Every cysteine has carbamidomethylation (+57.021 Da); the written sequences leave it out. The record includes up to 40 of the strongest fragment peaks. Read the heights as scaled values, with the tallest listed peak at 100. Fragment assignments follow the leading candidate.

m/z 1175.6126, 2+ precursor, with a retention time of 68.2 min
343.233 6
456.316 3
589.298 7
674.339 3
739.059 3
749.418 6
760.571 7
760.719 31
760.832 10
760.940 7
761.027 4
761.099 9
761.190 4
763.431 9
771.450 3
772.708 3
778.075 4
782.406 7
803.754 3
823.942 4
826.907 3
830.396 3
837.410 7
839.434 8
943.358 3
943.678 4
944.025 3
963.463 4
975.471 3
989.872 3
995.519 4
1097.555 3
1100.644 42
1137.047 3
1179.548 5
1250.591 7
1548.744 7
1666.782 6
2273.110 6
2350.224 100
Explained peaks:
- 343.233: y3
- 456.316: y4
- 1100.644: y10
- 674.339: b7
- 1179.548: b12
- 1250.591: b13
- 975.471: b10-H2O
- 2350.224: parent
Candidates, best first:
- VTTSDGIVGYGEAPTTLMTLPVK (60%)

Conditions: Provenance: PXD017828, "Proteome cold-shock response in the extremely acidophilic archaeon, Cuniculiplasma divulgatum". Species sampled: Cuniculiplasma divulgatum. Sample details: strain: S5 (JCM 30642T); material: cells; medium: modified DSMZ medium 88. The protease used was trypsin.